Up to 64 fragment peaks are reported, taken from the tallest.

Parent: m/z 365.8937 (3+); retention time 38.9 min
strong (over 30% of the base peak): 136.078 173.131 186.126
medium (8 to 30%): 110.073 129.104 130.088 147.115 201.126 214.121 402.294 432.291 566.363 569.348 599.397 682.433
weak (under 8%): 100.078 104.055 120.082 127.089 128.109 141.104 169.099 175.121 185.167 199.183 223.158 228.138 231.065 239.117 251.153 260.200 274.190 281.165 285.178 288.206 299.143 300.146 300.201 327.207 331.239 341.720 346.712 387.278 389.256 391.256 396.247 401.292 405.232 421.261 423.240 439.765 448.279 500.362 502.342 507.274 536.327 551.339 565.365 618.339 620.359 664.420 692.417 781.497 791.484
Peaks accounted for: 173.131 = a2 | 186.126 = internal NV-CO | 682.433 = y6 | 569.348 = y5 | 214.121 = internal NV | 129.104 = y1-H2O | 147.115 = y1 | 201.126 = b2 | 432.291 = y4 | 130.088 = y1-NH3 | 110.073 = imm H | 423.240 = internal IHTA | 341.720 = y6(2+) | 228.138 = internal LN | 448.279 = y8(2+) | 251.153 = internal IH | 285.178 = y5(2+) | 551.339 = y5-H2O | 331.239 = y3 | 391.256 = y7(2+) | 260.200 = y2 | 327.207 = internal LNV | 239.117 = internal HT | 439.765 = y8-NH3(2+) | 664.420 = y6-H2O | 223.158 = internal IH-CO | 781.497 = y7
Possible sequences:
* SLNVIHTALK [99%]
Elemental formula: C49H86N14O14 | Monoisotopic mass: 1094.6448 Da | Precursor mass error: +13.2 ppm | Bond coverage: 8 of 9 | Measured neutral mass: 1094.659 Da

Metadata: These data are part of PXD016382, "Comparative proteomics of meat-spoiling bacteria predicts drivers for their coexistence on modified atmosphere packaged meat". Proteolytic enzyme: trypsin. Acquisition details: instrument Q Exactive HF-X, fragmentation HCD.